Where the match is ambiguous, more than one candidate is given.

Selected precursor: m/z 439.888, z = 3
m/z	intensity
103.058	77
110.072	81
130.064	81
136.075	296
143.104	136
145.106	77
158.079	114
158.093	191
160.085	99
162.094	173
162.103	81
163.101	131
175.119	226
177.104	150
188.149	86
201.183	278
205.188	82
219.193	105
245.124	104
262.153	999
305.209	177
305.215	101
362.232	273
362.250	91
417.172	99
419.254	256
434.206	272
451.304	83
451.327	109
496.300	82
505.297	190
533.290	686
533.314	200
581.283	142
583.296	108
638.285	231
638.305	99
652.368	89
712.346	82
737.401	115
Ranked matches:
#1 (+304.21)-GGNFGFGDSR (almost certain)
Elemental formula: C50[13C]7H84N17[15N]O18 | Calculated monoisotopic mass: 1316.6416 Da | Matched intensity: 54% | Backbone bonds with an ion: 8 of 9 | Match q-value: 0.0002 | Source protein: Heterogeneous nuclear ribonucleoproteins A2/B1 (HNRNPA2B1, A0ABI7XMH4) | Organism: Felis catus | Measured neutral mass: 1316.642 Da | Stretches of unproven order: G7-D8
Peaks accounted for: {"y1": 175.12, "y2": 262.15, "y4": 434.21, "y6": 638.29, "b1": 362.23, "b2": 419.25, "b3": 533.29, "b5": 737.40, "y1-NH3": 158.09, "y2-NH3": 245.12, "y4-NH3": 417.17, "a3": 505.30, "whole tag": 305.21}

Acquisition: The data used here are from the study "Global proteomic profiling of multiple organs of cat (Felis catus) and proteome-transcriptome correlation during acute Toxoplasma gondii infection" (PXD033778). Species sampled: Felis catus. The sample: time: 7 days post-infection. The protein sample was treated with trypsin for digestion. Spectrometer: TripleTOF 5600.